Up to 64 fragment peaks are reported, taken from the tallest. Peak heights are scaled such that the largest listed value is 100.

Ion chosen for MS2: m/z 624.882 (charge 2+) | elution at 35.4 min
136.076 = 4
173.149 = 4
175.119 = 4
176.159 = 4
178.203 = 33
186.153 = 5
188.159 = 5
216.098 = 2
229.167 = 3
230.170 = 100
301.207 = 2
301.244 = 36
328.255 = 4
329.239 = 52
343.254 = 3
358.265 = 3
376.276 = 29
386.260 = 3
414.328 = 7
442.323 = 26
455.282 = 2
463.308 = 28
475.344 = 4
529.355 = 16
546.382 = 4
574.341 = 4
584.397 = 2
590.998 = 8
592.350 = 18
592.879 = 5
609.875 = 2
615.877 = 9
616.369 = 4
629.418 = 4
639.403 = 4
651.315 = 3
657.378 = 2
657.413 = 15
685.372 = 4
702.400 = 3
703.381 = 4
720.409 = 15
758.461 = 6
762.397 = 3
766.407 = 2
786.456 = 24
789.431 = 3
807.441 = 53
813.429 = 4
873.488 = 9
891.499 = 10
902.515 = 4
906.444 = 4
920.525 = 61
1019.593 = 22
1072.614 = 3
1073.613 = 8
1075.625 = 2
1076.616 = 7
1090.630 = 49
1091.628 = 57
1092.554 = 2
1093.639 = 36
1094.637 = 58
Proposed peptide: [+229.1629]-VLSQESK[+229.1629]
Match confidence: high, 99%
Molecular formula: C49[13C]8H99N11[15N]2O17
Share of listed intensity explained: 59%
Bonds covered: 6 of 6
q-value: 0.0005
From protein: Isovaleryl-CoA dehydrogenase, mitochondrial (Ivd, Q9JHI5)
Position in protein: 266-272
Measured neutral mass: 1247.749 Da
Residues the ladder does not order: none
Annotated peaks:
mz,ion
216.098,internal SQ
230.170,intact tag
301.244,a1
329.239,b1
358.265,y1-H2O
376.276,y1
414.328,a2
442.323,b2
463.308,y2
529.355,b3
574.341,y3-H2O
592.350,y3
615.877,precursor-H2O++
616.369,precursor-NH3++
629.418,a4
639.403,b4-H2O
657.413,b4
702.400,y4-H2O
703.381,y4-NH3
720.409,y4
758.461,a5
786.456,b5
789.431,y5-H2O
807.441,y5
873.488,b6
902.515,y6-H2O
920.525,y6

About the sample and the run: Sample organism: Mus musculus. Conditions of this sample: run type: fraction series; material: liver; genotype: Hlcs floxed; time: 24 h fasted; tmt mix: eGFP-injected control and iCre-injected Hlcs liver knockout; fraction: 5. The peptides come from proteins digested with trypsin. Spectra from Orbitrap Fusion Lumos, fragmentation method HCD.